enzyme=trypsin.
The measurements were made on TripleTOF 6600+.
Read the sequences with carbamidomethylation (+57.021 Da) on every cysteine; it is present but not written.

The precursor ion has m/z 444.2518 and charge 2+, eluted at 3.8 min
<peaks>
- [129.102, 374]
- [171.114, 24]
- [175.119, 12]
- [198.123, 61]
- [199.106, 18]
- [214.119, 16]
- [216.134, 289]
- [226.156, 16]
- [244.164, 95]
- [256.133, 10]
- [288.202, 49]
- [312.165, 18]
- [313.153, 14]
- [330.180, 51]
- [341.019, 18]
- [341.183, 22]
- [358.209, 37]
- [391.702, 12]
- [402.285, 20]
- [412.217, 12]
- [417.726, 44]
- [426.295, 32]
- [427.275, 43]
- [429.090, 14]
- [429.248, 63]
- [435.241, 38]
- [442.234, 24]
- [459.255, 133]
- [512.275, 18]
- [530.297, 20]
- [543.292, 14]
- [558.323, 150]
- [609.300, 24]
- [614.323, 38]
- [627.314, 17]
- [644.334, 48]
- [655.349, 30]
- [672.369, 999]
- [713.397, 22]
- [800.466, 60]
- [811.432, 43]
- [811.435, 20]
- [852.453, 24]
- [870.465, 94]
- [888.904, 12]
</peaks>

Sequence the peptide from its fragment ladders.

From precursor m/z 444.2518 and charge 2+, the neutral mass comes to 886.489 Da.

The y-ion series, read from the C-terminus, with a start of 19.018 (water plus a proton):
y2 244.164: +225.146 = perhaps K + P (order unknown)
y3 358.209: +114.045 = N
y4 459.255: +101.046 = T
y5 558.323: +99.068 = V
y6 672.369: +114.046 = N
y7 800.466: +128.097 = K
Remaining mass between the last y ion and MH+: 87.03 = S

b ladder from the N-terminus, baseline proton = 1.007:
b2 216.134: +215.127 = perhaps K + S (order unknown)
b3 330.180: +114.046 = N
b4 429.248: +99.068 = V
b5 530.297: +101.049 = T
b6 644.334: +114.037 = N
Difference between MH+ less water and the last b ion: 225.15 = perhaps K + P (order unknown)

Combined: SKNVTN{225.146}. These steps give only the mass of each gap.

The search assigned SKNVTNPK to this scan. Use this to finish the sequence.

225.146 Da is PK, whose residues add up to 225.148.
Peptide mass: 886.487 Da (calculated).

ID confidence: near certain
Peaks accounted for:
129.102 → y1-H2O
198.123 → b2-H2O
199.106 → b2-NH3
214.119 → int NV
216.134 → b2
226.156 → y2-H2O
244.164 → y2
312.165 → b3-H2O
313.153 → b3-NH3
330.180 → b3
341.183 → y3-NH3
358.209 → y3
412.217 → b4-NH3
429.248 → b4
435.241 → parent-H2O++
442.234 → y4-NH3
459.255 → y4
512.275 → b5-H2O
530.297 → b5
558.323 → y5
627.314 → b6-NH3
644.334 → b6
655.349 → y6-NH3
672.369 → y6
800.466 → y7